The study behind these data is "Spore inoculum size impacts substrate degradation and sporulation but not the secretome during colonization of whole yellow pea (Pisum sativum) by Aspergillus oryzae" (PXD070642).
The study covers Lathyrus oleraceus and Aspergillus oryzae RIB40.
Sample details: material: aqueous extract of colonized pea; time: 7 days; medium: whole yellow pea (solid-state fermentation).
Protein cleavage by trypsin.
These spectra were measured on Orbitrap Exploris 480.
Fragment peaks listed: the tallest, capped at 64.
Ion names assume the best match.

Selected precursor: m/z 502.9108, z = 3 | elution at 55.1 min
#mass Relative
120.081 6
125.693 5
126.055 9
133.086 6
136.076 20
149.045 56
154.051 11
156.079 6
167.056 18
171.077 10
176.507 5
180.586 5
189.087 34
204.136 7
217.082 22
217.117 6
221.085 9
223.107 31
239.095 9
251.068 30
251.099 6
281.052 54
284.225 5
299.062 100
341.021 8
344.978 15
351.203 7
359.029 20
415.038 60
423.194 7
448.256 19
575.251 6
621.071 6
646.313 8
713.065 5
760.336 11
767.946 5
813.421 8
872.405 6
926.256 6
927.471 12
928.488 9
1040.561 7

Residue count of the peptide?
13 residues.

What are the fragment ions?
mz,ion
189.087,a2
217.082,b2
136.076,imm(Y)
448.256,y4
927.471,y8
813.421,y7
1040.561,y9
351.203,y3
204.136,y2
120.081,imm(F)

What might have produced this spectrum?
SESYLNDLHPFGK - firm, 99%

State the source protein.
glutathione transferase (AO090012000378, Q2UCZ9, Aspergillus oryzae), residues 42 to 54.